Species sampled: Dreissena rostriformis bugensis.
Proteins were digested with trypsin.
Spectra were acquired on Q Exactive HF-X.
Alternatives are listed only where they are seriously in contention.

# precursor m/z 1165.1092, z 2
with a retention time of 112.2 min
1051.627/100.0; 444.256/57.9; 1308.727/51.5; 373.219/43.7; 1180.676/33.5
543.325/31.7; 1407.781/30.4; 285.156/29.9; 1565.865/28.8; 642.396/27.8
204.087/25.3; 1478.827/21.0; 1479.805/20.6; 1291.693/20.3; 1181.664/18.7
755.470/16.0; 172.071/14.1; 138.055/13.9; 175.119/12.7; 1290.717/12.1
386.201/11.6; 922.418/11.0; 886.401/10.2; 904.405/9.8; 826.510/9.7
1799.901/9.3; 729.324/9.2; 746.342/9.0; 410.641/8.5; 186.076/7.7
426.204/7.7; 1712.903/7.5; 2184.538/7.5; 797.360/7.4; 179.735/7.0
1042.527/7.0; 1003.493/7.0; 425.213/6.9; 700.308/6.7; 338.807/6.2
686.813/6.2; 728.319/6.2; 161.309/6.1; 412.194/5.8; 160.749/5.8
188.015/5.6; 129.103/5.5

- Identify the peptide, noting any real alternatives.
  NGLTGSSFSAVQEPQALVVAPTR, probability 0.99

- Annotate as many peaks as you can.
  1051.627 [y10], 444.256 [y4], 1308.727 [y12], 373.219 [y3], 1180.676 [y11], 543.325 [y5], 1407.781 [y13], 285.156 [b3], 1565.865 [y15], 642.396 [y6], 1478.827 [y14], 1291.693 [y12-NH3], 755.470 [y7], 172.071 [b2], 175.119 [y1], 1290.717 [y12-H2O], 386.201 [b4], 922.418 [b10], 904.405 [b10-H2O], 826.510 [y8], 746.342 [b8-H2O], 426.204 [b5-NH3], 1003.493 [b11-H2O], 425.213 [b5-H2O]

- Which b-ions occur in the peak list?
  b2, b3, b4 and b10.

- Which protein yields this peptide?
  RNA helicase (DPMN_105108, A0A9D4HE82, Dreissena polymorpha), residues 92 to 114.